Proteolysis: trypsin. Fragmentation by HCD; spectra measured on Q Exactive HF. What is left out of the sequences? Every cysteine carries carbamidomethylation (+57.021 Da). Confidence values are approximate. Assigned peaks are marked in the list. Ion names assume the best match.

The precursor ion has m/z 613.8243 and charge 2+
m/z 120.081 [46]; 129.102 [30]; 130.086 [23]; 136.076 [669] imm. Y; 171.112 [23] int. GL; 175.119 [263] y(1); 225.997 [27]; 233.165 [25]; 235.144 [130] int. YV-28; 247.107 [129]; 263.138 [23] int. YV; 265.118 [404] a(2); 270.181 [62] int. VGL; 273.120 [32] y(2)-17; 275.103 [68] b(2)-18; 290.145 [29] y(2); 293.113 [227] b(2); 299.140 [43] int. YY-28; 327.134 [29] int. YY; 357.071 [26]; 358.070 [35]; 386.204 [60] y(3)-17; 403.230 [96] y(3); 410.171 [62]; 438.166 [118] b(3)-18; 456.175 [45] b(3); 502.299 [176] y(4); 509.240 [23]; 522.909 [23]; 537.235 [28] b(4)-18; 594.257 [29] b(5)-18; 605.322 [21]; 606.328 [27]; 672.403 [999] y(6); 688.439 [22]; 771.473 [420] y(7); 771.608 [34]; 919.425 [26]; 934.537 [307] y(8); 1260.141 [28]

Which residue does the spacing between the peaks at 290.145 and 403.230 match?
For a gap of 113.085, the match is leucine or isoleucine (L/I), with residue mass 113.084.

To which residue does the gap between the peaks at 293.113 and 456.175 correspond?
The two peaks differ by 163.062; this matches tyrosine (Y), residue mass 163.063.

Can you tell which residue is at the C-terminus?
Arginine (R).

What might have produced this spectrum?
  EYYVGLVLDR (secure, 99%)